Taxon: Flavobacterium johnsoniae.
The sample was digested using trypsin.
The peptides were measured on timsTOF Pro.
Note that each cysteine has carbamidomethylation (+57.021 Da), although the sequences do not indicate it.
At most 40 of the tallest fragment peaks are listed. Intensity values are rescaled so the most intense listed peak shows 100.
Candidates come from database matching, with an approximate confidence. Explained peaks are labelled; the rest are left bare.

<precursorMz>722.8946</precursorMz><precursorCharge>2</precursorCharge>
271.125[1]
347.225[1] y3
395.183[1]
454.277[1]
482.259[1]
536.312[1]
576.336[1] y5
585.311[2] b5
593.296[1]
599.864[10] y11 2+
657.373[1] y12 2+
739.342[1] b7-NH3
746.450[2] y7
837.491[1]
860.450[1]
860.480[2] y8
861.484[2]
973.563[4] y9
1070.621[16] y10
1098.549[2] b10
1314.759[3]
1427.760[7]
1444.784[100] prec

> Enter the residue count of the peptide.
It contains 13 residues.

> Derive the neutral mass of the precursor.
1443.775 Da, calculated as (m/z − 1.00728) × 2.

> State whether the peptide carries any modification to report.
No modification to report.

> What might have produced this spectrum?
- MDKPINGITQISK, very high, 99%

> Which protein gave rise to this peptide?
Nucleotide-binding universal stress protein, UspA family (SAMN05444388_101288, A0A1M5G7K8), residues 88 to 100.